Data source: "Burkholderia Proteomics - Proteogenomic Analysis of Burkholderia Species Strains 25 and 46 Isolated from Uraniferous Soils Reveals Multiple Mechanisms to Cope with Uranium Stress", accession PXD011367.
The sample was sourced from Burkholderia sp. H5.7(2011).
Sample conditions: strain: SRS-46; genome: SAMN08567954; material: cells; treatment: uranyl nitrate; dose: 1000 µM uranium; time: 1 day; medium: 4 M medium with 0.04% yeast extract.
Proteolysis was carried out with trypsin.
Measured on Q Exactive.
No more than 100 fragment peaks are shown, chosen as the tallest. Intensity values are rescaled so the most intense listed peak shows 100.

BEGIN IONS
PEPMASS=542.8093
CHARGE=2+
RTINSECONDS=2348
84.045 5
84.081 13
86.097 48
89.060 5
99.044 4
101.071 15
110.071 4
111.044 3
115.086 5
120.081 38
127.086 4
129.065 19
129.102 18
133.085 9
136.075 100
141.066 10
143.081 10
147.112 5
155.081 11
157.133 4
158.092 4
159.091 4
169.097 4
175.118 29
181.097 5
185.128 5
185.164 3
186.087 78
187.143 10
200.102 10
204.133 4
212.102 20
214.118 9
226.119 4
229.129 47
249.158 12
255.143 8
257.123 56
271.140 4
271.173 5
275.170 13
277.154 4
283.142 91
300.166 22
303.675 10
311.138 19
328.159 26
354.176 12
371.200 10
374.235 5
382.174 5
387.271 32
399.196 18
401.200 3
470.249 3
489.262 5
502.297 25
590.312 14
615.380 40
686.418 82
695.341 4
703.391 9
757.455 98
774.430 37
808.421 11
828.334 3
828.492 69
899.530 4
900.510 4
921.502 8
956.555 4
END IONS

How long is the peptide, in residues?
12 residues long.

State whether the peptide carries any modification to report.
The answer is no.

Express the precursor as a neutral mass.
Evaluating 2 × (m/z − 1.00728) gives 1083.604 Da.

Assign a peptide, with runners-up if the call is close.
AGGAAAALDVLR, 0.99

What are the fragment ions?
86.10 = immonium L/I, 101.07 = a_2, 115.09 = internal AA-CO, 129.07 = b_2, 143.08 = internal AA, 157.13 = internal AL-CO, 158.09 = a_3, 175.12 = y_1, 185.13 = internal AL, 186.09 = b_3, 200.10 = internal GAA, 214.12 = internal AAA, 229.13 = a_4, 257.12 = b_4, 271.14 = internal GAAA, 271.17 = y_2-NH3, 300.17 = a_5, 328.16 = b_5, 371.20 = a_6, 387.27 = y_3, 399.20 = b_6, 502.30 = y_4, 615.38 = y_5, 686.42 = y_6, 757.46 = y_7, 828.49 = y_8, 899.53 = y_9, 956.56 = y_10